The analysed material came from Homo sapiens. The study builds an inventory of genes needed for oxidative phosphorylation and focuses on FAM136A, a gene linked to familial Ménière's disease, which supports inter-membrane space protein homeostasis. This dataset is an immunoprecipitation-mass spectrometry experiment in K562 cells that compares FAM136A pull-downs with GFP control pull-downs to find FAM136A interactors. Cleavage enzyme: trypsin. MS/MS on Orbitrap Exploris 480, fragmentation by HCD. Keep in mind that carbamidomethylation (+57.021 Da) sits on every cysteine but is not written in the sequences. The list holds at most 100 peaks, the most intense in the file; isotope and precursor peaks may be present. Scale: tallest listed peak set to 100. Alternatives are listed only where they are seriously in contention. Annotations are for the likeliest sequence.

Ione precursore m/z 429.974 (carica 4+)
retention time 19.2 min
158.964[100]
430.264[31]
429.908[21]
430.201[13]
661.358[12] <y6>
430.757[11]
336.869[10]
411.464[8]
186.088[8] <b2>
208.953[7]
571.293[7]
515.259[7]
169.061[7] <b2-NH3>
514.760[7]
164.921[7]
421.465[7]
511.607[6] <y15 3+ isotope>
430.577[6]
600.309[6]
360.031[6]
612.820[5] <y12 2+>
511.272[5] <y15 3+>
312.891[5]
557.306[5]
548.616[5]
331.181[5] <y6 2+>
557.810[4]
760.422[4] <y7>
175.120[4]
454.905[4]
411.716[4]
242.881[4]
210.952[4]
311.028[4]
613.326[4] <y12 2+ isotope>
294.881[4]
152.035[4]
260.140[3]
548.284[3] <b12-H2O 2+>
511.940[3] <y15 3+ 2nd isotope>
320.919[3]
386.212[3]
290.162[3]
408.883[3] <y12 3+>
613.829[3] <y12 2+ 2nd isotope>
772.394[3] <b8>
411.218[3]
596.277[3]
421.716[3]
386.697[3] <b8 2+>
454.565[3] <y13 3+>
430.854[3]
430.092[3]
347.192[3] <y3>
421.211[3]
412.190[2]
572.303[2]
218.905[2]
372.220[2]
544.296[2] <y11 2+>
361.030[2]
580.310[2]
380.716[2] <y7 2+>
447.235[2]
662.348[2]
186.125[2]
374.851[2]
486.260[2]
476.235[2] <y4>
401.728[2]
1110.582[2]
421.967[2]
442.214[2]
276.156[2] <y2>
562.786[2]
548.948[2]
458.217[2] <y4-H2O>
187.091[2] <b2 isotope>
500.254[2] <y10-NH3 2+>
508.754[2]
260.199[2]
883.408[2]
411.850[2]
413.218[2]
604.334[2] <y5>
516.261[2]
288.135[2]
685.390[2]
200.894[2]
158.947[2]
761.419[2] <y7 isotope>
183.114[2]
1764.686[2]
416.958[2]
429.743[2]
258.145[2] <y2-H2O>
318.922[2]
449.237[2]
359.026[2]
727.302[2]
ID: GQGIHHAAGQVGKEAEK
Probability correct: 99%
Lower-ranked matches: none
Modified residues: none
Formula: C72H117N25O24
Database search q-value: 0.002
Protein: Suprabasin (SBSN, Q6UWP8)
Location: 225-241
Organism: Homo sapiens
Cleavage: one end was not made by the enzyme
Residues whose order the peaks leave open: G1-Q2, G3-I4, G9-Q10, E16-K17